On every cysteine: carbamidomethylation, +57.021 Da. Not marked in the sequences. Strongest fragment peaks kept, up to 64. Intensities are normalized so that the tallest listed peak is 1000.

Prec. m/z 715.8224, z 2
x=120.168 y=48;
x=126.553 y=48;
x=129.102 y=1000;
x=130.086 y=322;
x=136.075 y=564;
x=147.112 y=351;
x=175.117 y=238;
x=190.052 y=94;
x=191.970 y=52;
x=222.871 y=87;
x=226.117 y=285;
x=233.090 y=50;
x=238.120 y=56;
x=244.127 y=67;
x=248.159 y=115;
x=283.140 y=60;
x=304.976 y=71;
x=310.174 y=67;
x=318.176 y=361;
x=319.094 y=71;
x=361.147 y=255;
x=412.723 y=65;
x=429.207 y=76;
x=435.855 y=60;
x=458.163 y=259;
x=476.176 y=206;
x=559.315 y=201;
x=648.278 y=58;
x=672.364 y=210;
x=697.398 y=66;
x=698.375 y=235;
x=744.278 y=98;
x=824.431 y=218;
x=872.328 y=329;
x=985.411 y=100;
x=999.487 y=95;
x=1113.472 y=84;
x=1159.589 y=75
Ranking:
- (-17.03)-QGGYSMHQLQGNK	0.99
Calculated mass: 1429.6408 Da | Mass error: -7.4 ppm | Share of listed intensity explained: 64% | Backbone bonds with an ion: 7 of 12 | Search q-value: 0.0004 | Protein: Arf-GAP with SH3 domain, ANK repeat and PH domain-containing protein 1 (Asap1, Q9QWY8) | Protein positions: 324-336 | Observed mass: 1429.630 Da | Residues whose order the peaks leave open: Q1-S5, G11-N12
Fragment assignments:
- y1, 147.112
- y3, 318.176
- y5, 559.315
- y7, 824.431
- y7(2+), 412.723
- b5, 476.176
- b7, 744.278
- b8, 872.328
- b9, 985.411
- b10, 1113.472
- y1-18, 129.102
- y1-17, 130.086
- y2-17, 244.127
- y4-17, 429.207
- b5-18, 458.163
- Imm-Y, 136.075

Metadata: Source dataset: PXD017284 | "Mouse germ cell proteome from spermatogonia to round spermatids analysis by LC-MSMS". The sample was taken from Mus musculus. The sample: material: male germ cells; fraction: fraction 3. Enzyme: trypsin. Precursors were fragmented using HCD; instrument: Q Exactive HF.